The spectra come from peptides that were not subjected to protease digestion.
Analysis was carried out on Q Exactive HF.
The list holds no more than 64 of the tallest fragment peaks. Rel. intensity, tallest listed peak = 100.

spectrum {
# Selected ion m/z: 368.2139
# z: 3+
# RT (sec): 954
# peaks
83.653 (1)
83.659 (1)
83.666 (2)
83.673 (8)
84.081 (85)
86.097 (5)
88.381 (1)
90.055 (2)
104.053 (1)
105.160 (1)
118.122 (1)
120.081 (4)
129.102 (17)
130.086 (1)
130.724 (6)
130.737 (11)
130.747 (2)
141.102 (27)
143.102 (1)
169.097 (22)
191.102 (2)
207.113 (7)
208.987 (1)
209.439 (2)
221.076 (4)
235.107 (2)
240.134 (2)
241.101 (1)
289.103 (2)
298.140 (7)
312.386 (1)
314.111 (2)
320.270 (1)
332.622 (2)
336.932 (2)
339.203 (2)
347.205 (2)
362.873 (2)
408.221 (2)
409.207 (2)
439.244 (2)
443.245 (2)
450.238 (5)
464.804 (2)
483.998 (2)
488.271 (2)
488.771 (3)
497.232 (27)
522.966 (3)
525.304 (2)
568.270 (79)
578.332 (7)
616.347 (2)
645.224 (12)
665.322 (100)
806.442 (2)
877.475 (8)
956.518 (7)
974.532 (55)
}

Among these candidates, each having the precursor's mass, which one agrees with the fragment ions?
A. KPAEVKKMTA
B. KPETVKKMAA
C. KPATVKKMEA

Best fit: A

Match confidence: near certain
Assignments:
  84.081 imm K-NH3
  90.055 y1
  104.053 imm M
  191.102 y2
  339.203 y6^2+
  408.221 b4-H2O
  409.207 b4-NH3
  439.244 y8^2+
  450.238 y4
  525.304 b5
  578.332 y5
  806.442 y7
  877.475 y8
  956.518 y9-H2O
  974.532 y9